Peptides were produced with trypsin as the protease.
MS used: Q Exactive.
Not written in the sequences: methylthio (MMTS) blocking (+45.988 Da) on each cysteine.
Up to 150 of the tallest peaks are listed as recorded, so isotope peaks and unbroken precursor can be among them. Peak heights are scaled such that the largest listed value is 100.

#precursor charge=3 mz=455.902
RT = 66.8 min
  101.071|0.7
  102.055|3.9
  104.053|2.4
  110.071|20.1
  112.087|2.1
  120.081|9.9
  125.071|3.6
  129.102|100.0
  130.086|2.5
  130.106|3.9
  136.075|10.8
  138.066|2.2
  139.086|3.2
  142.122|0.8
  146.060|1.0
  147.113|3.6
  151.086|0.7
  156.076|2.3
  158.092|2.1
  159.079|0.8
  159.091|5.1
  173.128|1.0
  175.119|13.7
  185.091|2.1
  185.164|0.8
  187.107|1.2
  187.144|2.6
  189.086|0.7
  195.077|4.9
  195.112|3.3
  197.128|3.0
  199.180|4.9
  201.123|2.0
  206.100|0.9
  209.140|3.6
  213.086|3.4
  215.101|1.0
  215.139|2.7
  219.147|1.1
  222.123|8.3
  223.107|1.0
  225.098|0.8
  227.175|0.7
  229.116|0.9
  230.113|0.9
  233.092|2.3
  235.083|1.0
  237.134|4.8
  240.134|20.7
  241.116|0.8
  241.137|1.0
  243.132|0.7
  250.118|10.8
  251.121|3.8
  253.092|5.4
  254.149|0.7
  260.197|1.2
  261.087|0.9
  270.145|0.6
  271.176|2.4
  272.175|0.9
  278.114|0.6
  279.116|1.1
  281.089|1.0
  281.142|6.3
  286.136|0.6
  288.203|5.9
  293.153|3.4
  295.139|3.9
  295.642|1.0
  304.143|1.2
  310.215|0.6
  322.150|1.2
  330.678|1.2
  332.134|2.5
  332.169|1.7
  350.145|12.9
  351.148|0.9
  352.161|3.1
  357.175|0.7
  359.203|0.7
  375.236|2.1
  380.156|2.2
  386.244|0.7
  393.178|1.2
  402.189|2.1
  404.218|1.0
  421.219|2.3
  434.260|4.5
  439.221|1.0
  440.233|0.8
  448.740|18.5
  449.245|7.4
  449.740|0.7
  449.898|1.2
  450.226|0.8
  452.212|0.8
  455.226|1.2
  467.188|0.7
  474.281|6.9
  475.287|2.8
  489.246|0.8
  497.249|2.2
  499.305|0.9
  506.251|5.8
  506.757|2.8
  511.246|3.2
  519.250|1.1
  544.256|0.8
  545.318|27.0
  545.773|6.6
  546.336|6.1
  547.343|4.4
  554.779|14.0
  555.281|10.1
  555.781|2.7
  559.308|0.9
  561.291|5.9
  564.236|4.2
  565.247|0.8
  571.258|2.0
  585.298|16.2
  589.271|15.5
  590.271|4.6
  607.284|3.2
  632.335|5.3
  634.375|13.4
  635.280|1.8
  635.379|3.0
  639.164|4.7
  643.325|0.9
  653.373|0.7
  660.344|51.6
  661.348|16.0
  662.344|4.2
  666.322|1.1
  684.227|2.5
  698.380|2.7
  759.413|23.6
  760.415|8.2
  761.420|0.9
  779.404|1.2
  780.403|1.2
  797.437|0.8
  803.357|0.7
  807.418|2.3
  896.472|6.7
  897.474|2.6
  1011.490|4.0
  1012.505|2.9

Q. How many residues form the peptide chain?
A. 11 amino acid residues.

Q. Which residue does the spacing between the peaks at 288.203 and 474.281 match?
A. gap=186.078; residue=tryptophan (W); residue mass=186.079

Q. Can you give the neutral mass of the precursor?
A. 1364.684 Da = 3 × (m/z − 1.00728).

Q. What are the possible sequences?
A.
  EKPDHVDAWLR (0.99)

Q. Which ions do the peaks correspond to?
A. 102.055 -> a1, 110.071 -> imm(H), 112.087 -> imm(R-NH3), 158.092 -> y1-NH3, 159.091 -> imm(W), 175.119 -> y1, 185.091 -> internal PD-CO, 187.107 -> internal VD-CO, 209.140 -> internal HV-CO, 213.086 -> internal PD, 215.101 -> internal VD, 225.098 -> internal DH-CO, 237.134 -> internal HV, 240.134 -> b2-H2O, 241.116 -> b2-NH3, 241.137 -> b2-H2O iso1, 253.092 -> internal DH, 271.176 -> y2-NH3, 286.136 -> internal VDA, 288.203 -> y2, 295.139 -> b5-H2O++, 295.642 -> b5-H2O++ iso1, 304.143 -> b5++, 330.678 -> y5++, 350.145 -> internal PDH, 351.148 -> internal PDH iso1, 352.161 -> internal DHV, 402.189 -> b7-H2O++, 448.740 -> y7++, 449.245 -> y7++ iso1, 449.898 -> precursor-H2O+++, 450.226 -> precursor-NH3+++, 452.212 -> b4-H2O, 467.188 -> internal DHVD, 474.281 -> y3, 475.287 -> y3 iso1, 497.249 -> y8-H2O++, 506.251 -> y8++, 506.757 -> y8++ iso1, 545.318 -> y4, 545.773 -> y9-H2O++, 554.779 -> y9++, 555.281 -> y9++ iso1, 555.781 -> y9++ iso2, 564.236 -> internal PDHVD, 589.271 -> b5-H2O, 590.271 -> b5-H2O iso1, 607.284 -> b5, 635.280 -> internal PDHVDA, 660.344 -> y5, 661.348 -> y5 iso1, 759.413 -> y6, 760.415 -> y6 iso1, 761.420 -> y6 iso2, 896.472 -> y7, 897.474 -> y7 iso1, 1011.490 -> y8

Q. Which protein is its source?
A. Peroxisomal targeting signal receptor (PEX5, P35056), residues 342 to 352.